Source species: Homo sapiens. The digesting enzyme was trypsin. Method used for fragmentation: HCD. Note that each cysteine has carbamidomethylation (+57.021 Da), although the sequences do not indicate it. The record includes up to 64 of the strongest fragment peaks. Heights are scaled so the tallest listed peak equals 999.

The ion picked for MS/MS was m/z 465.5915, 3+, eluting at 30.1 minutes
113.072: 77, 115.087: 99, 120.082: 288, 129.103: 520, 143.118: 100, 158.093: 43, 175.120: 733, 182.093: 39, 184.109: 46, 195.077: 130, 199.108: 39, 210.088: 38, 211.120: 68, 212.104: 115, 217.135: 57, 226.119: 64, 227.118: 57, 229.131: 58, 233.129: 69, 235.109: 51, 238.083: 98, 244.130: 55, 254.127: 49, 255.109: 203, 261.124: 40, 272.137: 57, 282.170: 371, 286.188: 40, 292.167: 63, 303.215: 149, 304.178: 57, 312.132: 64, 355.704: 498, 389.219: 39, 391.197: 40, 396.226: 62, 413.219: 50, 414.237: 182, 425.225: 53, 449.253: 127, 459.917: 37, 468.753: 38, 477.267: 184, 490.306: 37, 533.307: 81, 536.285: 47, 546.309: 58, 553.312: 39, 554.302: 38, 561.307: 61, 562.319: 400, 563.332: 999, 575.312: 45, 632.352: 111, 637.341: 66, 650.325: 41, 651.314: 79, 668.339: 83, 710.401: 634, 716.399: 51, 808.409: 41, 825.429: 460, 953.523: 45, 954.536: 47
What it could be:
  N[+0.9840]RGLKDFPYKR: very high, 98%
Modifications: deamidation on N1 | Chemical formula: C63H99N19O17 | Monoisotopic mass: 1393.7466 Da | Precursor error: +4.3 ppm | Explained intensity: 71% | Backbone bonds with an ion: 7 of 10 | Protein's organism: Homo sapiens | Residues whose order the peaks leave open: N1-R2, G3-L4, P8-Y9
Peak assignments: 120.082 (imm F); 158.093 (y1-NH3); 175.120 (y1); 233.129 (internal PY-CO); 244.130 (internal KD); 254.127 (b2-H2O); 255.109 (b2-NH3); 261.124 (internal PY); 272.137 (b2); 282.170 (y4 2+); 286.188 (y2-NH3); 292.167 (internal YK); 303.215 (y2); 312.132 (b3-NH3); 355.704 (y5 2+); 389.219 (internal PYK); 391.197 (internal KDF); 413.219 (y6 2+); 414.237 (internal GLKD); 449.253 (y3-NH3); 459.917 (parent-NH3 3+); 468.753 (y7-NH3 2+); 477.267 (y7 2+); 546.309 (y4-NH3); 553.312 (b5-NH3); 562.319 (y9 2+); 563.332 (y4); 668.339 (b6-NH3); 710.401 (y5); 808.409 (y6-NH3); 825.429 (y6); 953.523 (y7)